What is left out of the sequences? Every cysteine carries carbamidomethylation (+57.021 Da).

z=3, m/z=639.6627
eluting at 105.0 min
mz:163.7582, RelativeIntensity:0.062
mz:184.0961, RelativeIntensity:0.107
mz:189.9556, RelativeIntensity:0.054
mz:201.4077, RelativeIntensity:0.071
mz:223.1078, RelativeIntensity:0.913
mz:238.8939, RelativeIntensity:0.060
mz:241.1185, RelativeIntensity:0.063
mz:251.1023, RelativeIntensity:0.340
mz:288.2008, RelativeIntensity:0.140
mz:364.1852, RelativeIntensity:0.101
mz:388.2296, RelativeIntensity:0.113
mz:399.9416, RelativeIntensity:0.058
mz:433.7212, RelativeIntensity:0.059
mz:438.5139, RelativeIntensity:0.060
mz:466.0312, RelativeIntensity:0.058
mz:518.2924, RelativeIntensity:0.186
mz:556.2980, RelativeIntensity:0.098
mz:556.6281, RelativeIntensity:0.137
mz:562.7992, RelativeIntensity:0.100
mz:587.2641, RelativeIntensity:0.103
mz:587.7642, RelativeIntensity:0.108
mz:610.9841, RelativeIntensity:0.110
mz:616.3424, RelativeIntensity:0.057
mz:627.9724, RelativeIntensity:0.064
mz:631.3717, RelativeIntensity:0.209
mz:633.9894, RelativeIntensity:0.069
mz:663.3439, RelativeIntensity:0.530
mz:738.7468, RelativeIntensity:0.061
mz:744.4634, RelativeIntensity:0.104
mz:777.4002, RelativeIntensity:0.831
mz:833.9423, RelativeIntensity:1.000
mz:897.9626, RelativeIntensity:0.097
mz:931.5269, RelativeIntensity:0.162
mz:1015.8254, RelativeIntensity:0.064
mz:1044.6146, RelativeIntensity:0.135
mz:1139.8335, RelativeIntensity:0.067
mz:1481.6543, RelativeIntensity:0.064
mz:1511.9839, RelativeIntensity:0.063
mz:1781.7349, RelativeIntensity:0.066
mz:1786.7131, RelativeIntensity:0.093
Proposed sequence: SYLK[Succinyl]SNHNELLTEIR
Estimated probability: 90%
Modified residues: succinylation on K4; Elemental formula: C83H133N23O29; Explained intensity: 73%; Bonds covered: 8 of 14; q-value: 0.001; Observed mass: 1915.966 Da; Cleavage: one end was not made by the enzyme; Order not fixed by the main ion series: S1-Y2, S5-N6, H7-E9, T12-E13, I14-R15
Fragment matches: 833.9423 is y13 2+; 223.1078 is a2; 777.4002 is y12 2+; 663.3439 is y11 2+; 251.1023 is b2; 631.3717 is y5; 518.2924 is y4; 288.2008 is y2; 556.6281 is y13 3+ isotope; 587.7642 is b9 2+ isotope; 744.4634 is y6; 587.2641 is b9 2+; 364.1852 is b3; 562.7992 is y9 2+; 556.2980 is y13 3+; 633.9894 is precursor-NH3 3+

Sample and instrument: Organism(s): Saccharomyces cerevisiae. Sample conditions: material: mitochondria (mitoplasts); genotype: wild type; extract: anti-succinyllysine enrichment. Proteins were cut into peptides with trypsin. Which instrument and fragmentation? LTQ Orbitrap Elite and HCD.